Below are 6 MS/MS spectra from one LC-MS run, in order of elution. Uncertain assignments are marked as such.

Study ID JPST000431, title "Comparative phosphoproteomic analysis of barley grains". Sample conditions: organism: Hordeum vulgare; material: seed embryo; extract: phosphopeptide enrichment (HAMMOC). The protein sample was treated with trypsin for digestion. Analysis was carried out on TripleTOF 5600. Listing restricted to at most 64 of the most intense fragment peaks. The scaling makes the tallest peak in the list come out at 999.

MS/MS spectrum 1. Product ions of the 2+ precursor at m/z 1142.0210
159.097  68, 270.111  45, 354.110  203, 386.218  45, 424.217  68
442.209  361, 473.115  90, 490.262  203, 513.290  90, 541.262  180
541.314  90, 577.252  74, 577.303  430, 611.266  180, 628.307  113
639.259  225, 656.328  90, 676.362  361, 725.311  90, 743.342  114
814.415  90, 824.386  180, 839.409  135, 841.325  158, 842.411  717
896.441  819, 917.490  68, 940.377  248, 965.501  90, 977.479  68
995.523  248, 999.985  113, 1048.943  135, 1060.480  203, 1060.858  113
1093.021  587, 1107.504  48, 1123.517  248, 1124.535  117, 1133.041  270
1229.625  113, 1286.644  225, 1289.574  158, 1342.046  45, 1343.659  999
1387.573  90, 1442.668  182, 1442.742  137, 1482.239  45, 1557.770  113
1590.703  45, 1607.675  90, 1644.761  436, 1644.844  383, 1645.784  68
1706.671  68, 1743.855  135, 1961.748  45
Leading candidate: SVS(+79.97)WVSDVGGSFVGYVSGGQTK 60%; or S(+79.97)VSWVSDVGGSFVGYVSGGQTK 40%
Observed mass: 2282.027 Da
Peak labels under the best match:
159.097  68 ?, 270.111  45 ?, 354.110  203 b3, 386.218  45 ?, 424.217  68 ?
442.209  361 b4-98, 473.115  90 ?, 490.262  203 y5, 513.290  90 ?, 541.262  180 ?
541.314  90 ?, 577.252  74 ?, 577.303  430 y6, 611.266  180 ?, 628.307  113 b6-98
639.259  225 b5, 656.328  90 ?, 676.362  361 y7, 725.311  90 ?, 743.342  114 b7-98
814.415  90 ?, 824.386  180 ?, 839.409  135 ?, 841.325  158 b7, 842.411  717 b8-98
896.441  819 y9, 917.490  68 ?, 940.377  248 b8, 965.501  90 ?, 977.479  68 ?
995.523  248 y10, 999.985  113 y20-98(2+), 1048.943  135 ?, 1060.480  203 ?, 1060.858  113 ?
1093.021  587 precursor-98(2+), 1107.504  48 ?, 1123.517  248 ?, 1124.535  117 ?, 1133.041  270 ?
1229.625  113 y12, 1286.644  225 y13, 1289.574  158 ?, 1342.046  45 ?, 1343.659  999 y14
1387.573  90 b13, 1442.668  182 ?, 1442.742  137 y15, 1482.239  45 ?, 1557.770  113 y16
1590.703  45 ?, 1607.675  90 b15, 1644.761  436 y17, 1644.844  383 ?, 1645.784  68 ?
1706.671  68 ?, 1743.855  135 y18, 1961.748  45 ?

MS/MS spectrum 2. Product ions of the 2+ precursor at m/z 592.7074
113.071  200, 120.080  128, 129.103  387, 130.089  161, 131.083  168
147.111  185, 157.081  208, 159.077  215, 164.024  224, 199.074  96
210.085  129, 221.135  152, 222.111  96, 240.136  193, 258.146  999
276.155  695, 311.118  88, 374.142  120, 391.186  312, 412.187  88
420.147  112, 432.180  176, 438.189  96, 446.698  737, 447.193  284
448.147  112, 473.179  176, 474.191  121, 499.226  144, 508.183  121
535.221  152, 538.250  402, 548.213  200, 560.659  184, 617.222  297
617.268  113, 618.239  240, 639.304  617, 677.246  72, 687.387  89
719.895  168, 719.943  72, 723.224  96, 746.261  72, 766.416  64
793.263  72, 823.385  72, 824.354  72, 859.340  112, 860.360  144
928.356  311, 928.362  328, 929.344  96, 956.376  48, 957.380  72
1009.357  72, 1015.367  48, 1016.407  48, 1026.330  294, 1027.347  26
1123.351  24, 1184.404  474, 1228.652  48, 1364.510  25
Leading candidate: KET(+79.97)ESSS(+79.97)EK 55%; or KET(+79.97)ES(+79.97)SSEK 20%; or KET(+79.97)ESS(+79.97)SEK 15%
Observed mass: 1183.400 Da
Peak labels under the best match:
113.071  200 ?, 120.080  128 ?, 129.103  387 y1-18, 130.089  161 ?, 131.083  168 ?
147.111  185 y1, 157.081  208 ?, 159.077  215 ?, 164.024  224 ?, 199.074  96 ?
210.085  129 ?, 221.135  152 ?, 222.111  96 ?, 240.136  193 b2-18, 258.146  999 b2
276.155  695 y2, 311.118  88 ?, 374.142  120 ?, 391.186  312 ?, 412.187  88 ?
420.147  112 ?, 432.180  176 ?, 438.189  96 ?, 446.698  737 ?, 447.193  284 ?
448.147  112 ?, 473.179  176 ?, 474.191  121 ?, 499.226  144 ?, 508.183  121 ?
535.221  152 ?, 538.250  402 ?, 548.213  200 ?, 560.659  184 ?, 617.222  297 y5
617.268  113 ?, 618.239  240 ?, 639.304  617 ?, 677.246  72 ?, 687.387  89 ?
719.895  168 ?, 719.943  72 ?, 723.224  96 ?, 746.261  72 y6, 766.416  64 ?
793.263  72 ?, 823.385  72 ?, 824.354  72 ?, 859.340  112 ?, 860.360  144 ?
928.356  311 ?, 928.362  328 ?, 929.344  96 ?, 956.376  48 ?, 957.380  72 ?
1009.357  72 ?, 1015.367  48 ?, 1016.407  48 ?, 1026.330  294 ?, 1027.347  26 ?
1123.351  24 ?, 1184.404  474 ?, 1228.652  48 ?, 1364.510  25 ?

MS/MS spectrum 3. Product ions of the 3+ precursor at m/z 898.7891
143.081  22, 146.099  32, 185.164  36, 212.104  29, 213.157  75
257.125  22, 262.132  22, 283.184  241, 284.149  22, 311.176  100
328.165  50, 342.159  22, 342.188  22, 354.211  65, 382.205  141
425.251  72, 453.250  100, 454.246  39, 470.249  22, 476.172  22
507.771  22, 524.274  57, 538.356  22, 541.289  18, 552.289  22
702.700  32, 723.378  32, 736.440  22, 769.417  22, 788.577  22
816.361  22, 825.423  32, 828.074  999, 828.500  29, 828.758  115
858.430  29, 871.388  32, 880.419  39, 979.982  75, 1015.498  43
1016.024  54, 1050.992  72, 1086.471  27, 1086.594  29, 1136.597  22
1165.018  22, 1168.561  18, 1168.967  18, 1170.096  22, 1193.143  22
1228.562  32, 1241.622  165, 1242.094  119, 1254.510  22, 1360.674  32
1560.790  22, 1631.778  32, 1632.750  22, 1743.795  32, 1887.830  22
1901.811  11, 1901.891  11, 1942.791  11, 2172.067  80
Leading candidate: VIPGGVAAAAQQAAETNMRPGLAEEDK 90%
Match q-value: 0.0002
Observed mass: 2693.345 Da
Order taken from the database: V1-I2, P3-V6, A10-Q11, A13-E15, T16-M18, P20-K27
Peak labels:
143.081  22 ?, 146.099  32 ?, 185.164  36 a2, 212.104  29 ?, 213.157  75 b2
257.125  22 ?, 262.132  22 ?, 283.184  241 ?, 284.149  22 ?, 311.176  100 ?
328.165  50 ?, 342.159  22 ?, 342.188  22 ?, 354.211  65 ?, 382.205  141 ?
425.251  72 ?, 453.250  100 ?, 454.246  39 ?, 470.249  22 ?, 476.172  22 ?
507.771  22 y9(2+), 524.274  57 ?, 538.356  22 ?, 541.289  18 ?, 552.289  22 ?
702.700  32 ?, 723.378  32 ?, 736.440  22 b9, 769.417  22 ?, 788.577  22 ?
816.361  22 ?, 825.423  32 ?, 828.074  999 ?, 828.500  29 ?, 828.758  115 ?
858.430  29 y8, 871.388  32 ?, 880.419  39 y16(2+), 979.982  75 y18(2+), 1015.498  43 y19(2+)
1016.024  54 ?, 1050.992  72 y20(2+), 1086.471  27 ?, 1086.594  29 ?, 1136.597  22 ?
1165.018  22 ?, 1168.561  18 ?, 1168.967  18 ?, 1170.096  22 ?, 1193.143  22 ?
1228.562  32 ?, 1241.622  165 y25(2+), 1242.094  119 ?, 1254.510  22 ?, 1360.674  32 y12
1560.790  22 ?, 1631.778  32 y15, 1632.750  22 ?, 1743.795  32 ?, 1887.830  22 ?
1901.811  11 ?, 1901.891  11 ?, 1942.791  11 ?, 2172.067  80 y21

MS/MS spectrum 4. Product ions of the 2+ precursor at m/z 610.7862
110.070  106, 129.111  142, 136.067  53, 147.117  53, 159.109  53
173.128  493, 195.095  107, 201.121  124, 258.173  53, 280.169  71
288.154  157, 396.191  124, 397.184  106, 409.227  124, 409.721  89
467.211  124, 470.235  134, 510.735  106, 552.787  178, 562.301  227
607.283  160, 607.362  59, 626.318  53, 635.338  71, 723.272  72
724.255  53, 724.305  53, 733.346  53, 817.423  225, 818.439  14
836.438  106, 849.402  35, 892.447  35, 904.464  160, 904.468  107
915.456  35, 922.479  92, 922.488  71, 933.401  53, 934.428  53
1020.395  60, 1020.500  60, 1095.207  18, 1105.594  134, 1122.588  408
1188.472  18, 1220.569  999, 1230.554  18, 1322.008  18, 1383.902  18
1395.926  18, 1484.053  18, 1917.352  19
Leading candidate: SLSPLHGSS(+79.97)QK 50%; or SLSPLHGS(+79.97)SQK 35%
Observed mass: 1219.558 Da
Peak labels under the best match:
110.070  106 imm H, 129.111  142 ?, 136.067  53 ?, 147.117  53 ?, 159.109  53 ?
173.128  493 a2, 195.095  107 ?, 201.121  124 b2, 258.173  53 ?, 280.169  71 ?
288.154  157 b3, 396.191  124 ?, 397.184  106 ?, 409.227  124 ?, 409.721  89 ?
467.211  124 y8(2+), 470.235  134 ?, 510.735  106 y9(2+), 552.787  178 ?, 562.301  227 ?
607.283  160 ?, 607.362  59 ?, 626.318  53 ?, 635.338  71 b6, 723.272  72 y6
724.255  53 ?, 724.305  53 ?, 733.346  53 ?, 817.423  225 ?, 818.439  14 ?
836.438  106 ?, 849.402  35 ?, 892.447  35 ?, 904.464  160 ?, 904.468  107 ?
915.456  35 ?, 922.479  92 y9-98, 922.488  71 ?, 933.401  53 y8, 934.428  53 ?
1020.395  60 ?, 1020.500  60 ?, 1095.207  18 ?, 1105.594  134 ?, 1122.588  408 ?
1188.472  18 ?, 1220.569  999 ?, 1230.554  18 ?, 1322.008  18 ?, 1383.902  18 ?
1395.926  18 ?, 1484.053  18 ?, 1917.352  19 ?

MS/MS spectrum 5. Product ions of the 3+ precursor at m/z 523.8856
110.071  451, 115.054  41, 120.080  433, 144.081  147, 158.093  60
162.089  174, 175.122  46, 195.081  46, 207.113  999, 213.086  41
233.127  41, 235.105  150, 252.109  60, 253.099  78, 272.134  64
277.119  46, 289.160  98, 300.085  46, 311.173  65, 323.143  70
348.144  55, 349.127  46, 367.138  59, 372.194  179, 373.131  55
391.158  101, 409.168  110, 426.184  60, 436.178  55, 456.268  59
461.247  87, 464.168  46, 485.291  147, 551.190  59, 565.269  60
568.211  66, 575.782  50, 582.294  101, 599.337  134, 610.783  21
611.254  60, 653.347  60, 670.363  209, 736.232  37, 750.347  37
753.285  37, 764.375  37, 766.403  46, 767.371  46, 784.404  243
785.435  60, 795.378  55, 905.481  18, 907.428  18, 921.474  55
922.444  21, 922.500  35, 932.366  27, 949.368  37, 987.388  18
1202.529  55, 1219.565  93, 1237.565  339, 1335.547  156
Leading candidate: SFSNDHNANLT(+79.97)NR 99%
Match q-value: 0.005
Observed mass: 1568.635 Da
Order taken from the database: S1-F2, S3-N4, D5-N9, L10-T11
Peak labels:
110.071  451 imm H, 115.054  41 ?, 120.080  433 imm F, 144.081  147 ?, 158.093  60 y1-17
162.089  174 ?, 175.122  46 y1, 195.081  46 ?, 207.113  999 a2, 213.086  41 ?
233.127  41 ?, 235.105  150 b2, 252.109  60 internal-HN, 253.099  78 ?, 272.134  64 y2-17
277.119  46 ?, 289.160  98 y2, 300.085  46 ?, 311.173  65 ?, 323.143  70 internal-HNA
348.144  55 ?, 349.127  46 ?, 367.138  59 ?, 372.194  179 y3-98, 373.131  55 ?
391.158  101 ?, 409.168  110 ?, 426.184  60 ?, 436.178  55 b4, 456.268  59 ?
461.247  87 ?, 464.168  46 ?, 485.291  147 y4-98, 551.190  59 ?, 565.269  60 ?
568.211  66 ?, 575.782  50 y10-98(2+), 582.294  101 ?, 599.337  134 y5-98, 610.783  21 ?
611.254  60 ?, 653.347  60 ?, 670.363  209 y6-98, 736.232  37 ?, 750.347  37 ?
753.285  37 ?, 764.375  37 ?, 766.403  46 ?, 767.371  46 ?, 784.404  243 y7-98
785.435  60 ?, 795.378  55 ?, 905.481  18 ?, 907.428  18 ?, 921.474  55 y8-98
922.444  21 ?, 922.500  35 ?, 932.366  27 ?, 949.368  37 ?, 987.388  18 b9
1202.529  55 ?, 1219.565  93 ?, 1237.565  339 y11-98, 1335.547  156 y11

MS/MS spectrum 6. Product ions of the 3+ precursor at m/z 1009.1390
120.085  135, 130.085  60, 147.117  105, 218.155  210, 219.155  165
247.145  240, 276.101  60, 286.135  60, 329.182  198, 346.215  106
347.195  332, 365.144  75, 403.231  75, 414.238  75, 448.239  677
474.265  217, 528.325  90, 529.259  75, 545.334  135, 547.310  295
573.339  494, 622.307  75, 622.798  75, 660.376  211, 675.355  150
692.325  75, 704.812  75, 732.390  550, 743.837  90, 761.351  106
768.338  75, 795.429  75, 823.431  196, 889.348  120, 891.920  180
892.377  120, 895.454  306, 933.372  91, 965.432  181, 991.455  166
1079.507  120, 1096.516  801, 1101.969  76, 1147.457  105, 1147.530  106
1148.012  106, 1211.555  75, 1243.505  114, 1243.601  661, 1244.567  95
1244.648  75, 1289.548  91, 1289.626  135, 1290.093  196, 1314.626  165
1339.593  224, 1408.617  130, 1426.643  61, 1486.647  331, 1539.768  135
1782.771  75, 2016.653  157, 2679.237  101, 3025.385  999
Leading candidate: VFVGGISYGTDDQSLGDAFSNYGQVTEAK 99%
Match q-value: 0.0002
Observed mass: 3024.395 Da
Order taken from the database: V1-F2, G5-I6, G9-D11, G16-D17, F19-N21, E27-K29
Peak labels:
120.085  135 ?, 130.085  60 y1-17, 147.117  105 ?, 218.155  210 ?, 219.155  165 ?
247.145  240 b2, 276.101  60 ?, 286.135  60 ?, 329.182  198 y3-18, 346.215  106 b3
347.195  332 y3, 365.144  75 internal-SNY, 403.231  75 b4, 414.238  75 ?, 448.239  677 y4
474.265  217 ?, 528.325  90 ?, 529.259  75 ?, 545.334  135 ?, 547.310  295 y5
573.339  494 b6, 622.307  75 y11(2+), 622.798  75 ?, 660.376  211 b7, 675.355  150 y6
692.325  75 ?, 704.812  75 ?, 732.390  550 y7, 743.837  90 y14(2+), 761.351  106 ?
768.338  75 ?, 795.429  75 ?, 823.431  196 b8, 889.348  120 ?, 891.920  180 ?
892.377  120 ?, 895.454  306 y8, 933.372  91 ?, 965.432  181 y18(2+), 991.455  166 ?
1079.507  120 y10-17, 1096.516  801 b11, 1101.969  76 ?, 1147.457  105 ?, 1147.530  106 ?
1148.012  106 ?, 1211.555  75 b12, 1243.505  114 ?, 1243.601  661 y11, 1244.567  95 ?
1244.648  75 ?, 1289.548  91 ?, 1289.626  135 ?, 1290.093  196 ?, 1314.626  165 y12
1339.593  224 b13, 1408.617  130 b14-18, 1426.643  61 b14, 1486.647  331 ?, 1539.768  135 ?
1782.771  75 ?, 2016.653  157 ?, 2679.237  101 b26, 3025.385  999 precursor